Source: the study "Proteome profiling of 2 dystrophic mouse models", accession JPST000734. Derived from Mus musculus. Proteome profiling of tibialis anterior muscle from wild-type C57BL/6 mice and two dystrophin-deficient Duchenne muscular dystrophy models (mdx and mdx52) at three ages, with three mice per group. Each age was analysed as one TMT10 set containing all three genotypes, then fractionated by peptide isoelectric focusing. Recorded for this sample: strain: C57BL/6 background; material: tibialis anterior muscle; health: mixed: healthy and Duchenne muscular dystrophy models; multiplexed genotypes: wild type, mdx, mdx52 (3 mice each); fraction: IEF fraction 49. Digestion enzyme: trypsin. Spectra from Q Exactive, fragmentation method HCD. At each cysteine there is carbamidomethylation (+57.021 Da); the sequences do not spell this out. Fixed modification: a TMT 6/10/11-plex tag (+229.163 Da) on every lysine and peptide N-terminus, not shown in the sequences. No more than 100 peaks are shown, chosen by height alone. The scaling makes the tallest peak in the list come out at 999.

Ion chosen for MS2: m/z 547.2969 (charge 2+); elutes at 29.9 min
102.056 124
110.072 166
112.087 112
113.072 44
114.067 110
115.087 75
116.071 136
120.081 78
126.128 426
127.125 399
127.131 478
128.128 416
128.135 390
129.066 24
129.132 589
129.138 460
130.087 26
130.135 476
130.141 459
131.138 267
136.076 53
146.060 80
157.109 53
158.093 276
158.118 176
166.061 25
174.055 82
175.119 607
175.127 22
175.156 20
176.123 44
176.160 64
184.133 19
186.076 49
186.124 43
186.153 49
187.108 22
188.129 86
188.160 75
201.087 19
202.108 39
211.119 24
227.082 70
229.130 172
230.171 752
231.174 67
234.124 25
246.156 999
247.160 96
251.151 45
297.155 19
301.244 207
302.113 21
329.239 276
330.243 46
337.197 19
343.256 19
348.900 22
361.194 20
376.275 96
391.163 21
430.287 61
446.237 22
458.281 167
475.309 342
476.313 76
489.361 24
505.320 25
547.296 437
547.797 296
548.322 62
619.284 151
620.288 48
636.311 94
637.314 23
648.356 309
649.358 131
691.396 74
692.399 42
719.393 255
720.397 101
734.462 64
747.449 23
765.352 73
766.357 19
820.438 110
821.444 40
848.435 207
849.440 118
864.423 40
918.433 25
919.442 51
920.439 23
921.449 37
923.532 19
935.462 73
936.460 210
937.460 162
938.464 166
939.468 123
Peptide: VEW[+3.9949]AEAR, probability 0.90
Modified residues: oxidation to kynurenine on W3; Elemental formula: C45[13C]4H77N12[15N]O15; Calculated monoisotopic mass: 1092.5767 Da; Error: +2.4 ppm; Bond coverage: 6 of 6; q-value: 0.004; Neutral mass: 1092.579 Da; Residues the ladder does not order: none
Assigned peaks:
y2	246.156
whole tag	230.171
y1	175.119
reporter	129.132
reporter	127.131
reporter	130.135
reporter	129.138
reporter	130.141
prec²⁺	547.296
reporter	126.128
reporter	128.128
reporter	127.125
reporter	128.135
b3	648.356
prec²⁺ M+1	547.797
y1-NH3	158.093
b1	329.239
reporter	131.138
b4	719.393
a1	301.244
b5	848.435
y2-NH3	229.130
b2	458.281
y5-NH3	619.284
b3 M+1	649.358
imm. E	102.056
b5 M+1	849.440
imm. R-NH3	112.087
a5	820.438
b4 M+1	720.397
y2 M+1	247.160
y5	636.311
a4	691.396
y6	765.352
whole tag M+1	231.174
a2	430.287
y1-H2O	157.109
y5-NH3 M+1	620.288
b1 M+1	330.243
y1 M+1	176.123
a4 M+1	692.399
a5 M+1	821.444
y5 M+1	637.314
y4	446.237
int EW[+3.9949]A	391.163
y6 M+1	766.357
int AE	201.087